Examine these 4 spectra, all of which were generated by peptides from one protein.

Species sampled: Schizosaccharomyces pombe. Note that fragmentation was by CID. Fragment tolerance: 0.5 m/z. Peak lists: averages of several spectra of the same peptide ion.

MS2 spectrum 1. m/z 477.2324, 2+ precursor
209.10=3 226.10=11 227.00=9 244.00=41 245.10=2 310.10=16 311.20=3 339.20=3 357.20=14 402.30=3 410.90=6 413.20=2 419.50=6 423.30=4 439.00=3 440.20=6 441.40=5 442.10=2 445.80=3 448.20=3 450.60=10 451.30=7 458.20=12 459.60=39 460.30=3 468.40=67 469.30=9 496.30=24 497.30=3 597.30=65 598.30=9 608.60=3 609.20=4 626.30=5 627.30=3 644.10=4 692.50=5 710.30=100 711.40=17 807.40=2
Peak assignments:
226.10: b2-H2O
244.00: b2
310.10: y2
339.20: b3-H2O
357.20: b3
439.00: y3
440.20: b4-H2O
458.20: b4
468.40: precursor-H2O^2
496.30: y4
597.30: y5
598.30: y5 iso1
626.30: b6-H2O
644.10: b6
710.30: y6
711.40: y6 iso1
807.40: b7
Leading candidate: DQLTGEYK
Probability: 99%
Competing matches: none found

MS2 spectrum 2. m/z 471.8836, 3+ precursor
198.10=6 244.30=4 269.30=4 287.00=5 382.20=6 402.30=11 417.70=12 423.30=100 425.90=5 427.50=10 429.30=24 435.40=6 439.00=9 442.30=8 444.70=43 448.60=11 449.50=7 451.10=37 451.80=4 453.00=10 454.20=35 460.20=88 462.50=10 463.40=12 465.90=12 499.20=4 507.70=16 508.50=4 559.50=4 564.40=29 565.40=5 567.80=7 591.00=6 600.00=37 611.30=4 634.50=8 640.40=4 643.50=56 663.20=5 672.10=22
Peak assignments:
198.10: b3-H2O
287.00: b4
429.30: y11^3
435.40: b9^2
448.60: y12^3
451.10: y7^2
465.90: precursor-H2O^3
507.70: y8^2
564.40: y9^2
600.00: y10^2
634.50: b12^2 or y11-H2O^2
643.50: y11^2
672.10: y12^2
Leading candidate: AGSALNHM(ox)ANM(ox)HK
Probability: 99%
Competing matches: none found

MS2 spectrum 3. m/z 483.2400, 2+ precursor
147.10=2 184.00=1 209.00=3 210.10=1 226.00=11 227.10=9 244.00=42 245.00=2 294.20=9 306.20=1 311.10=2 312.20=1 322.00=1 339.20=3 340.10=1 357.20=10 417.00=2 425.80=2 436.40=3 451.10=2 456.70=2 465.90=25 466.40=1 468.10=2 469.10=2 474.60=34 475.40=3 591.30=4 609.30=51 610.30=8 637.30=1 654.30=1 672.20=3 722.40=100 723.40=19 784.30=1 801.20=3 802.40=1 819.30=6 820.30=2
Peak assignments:
147.10: y1
226.00: b2-H2O
244.00: b2
294.20: y2
339.20: b3-H2O
357.20: b3
469.10: b4-NH3
474.60: precursor-H2O^2
591.30: y4-H2O
609.30: y4
610.30: y4 iso1
654.30: b5-H2O
672.20: b5
722.40: y5
723.40: y5 iso1
801.20: b6-H2O
819.30: b6
820.30: b6 iso1
Leading candidate: DQIEWFK
Probability: 99%
Competing matches: none found

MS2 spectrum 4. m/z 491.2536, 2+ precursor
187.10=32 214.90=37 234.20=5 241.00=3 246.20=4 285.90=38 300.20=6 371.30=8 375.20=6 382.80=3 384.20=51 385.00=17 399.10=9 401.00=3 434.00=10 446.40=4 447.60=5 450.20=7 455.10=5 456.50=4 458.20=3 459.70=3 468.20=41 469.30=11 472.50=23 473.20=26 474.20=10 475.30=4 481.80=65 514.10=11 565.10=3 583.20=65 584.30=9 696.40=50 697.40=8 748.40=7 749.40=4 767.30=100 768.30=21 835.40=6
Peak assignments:
187.10: a2
214.90: b2
234.20: y2
285.90: b3
384.20: y7^2
399.10: b4
434.00: y8^2
450.20: y4-H2O
468.20: y4
469.30: y4 iso1
481.80: precursor-H2O^2
514.10: b5
565.10: y5-H2O
583.20: y5
584.30: y5 iso1
696.40: y6
697.40: y6 iso1
748.40: b7
767.30: y7
768.30: y7 iso1
835.40: b8
Leading candidate: DVAIDPHSK
Probability: 99%
Competing matches: none found

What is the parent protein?
Aconitate hydratase, mitochondrial (SPAC24C9.06c, O13966).

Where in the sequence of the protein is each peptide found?
DVAIDPHSK (561-569), DQLTGEYK (640-647), DQIEWFK (768-774), AGSALNHMANMHK (775-787).

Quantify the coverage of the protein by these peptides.
Residues covered: 37; residues in the protein: 789; coverage: 5%.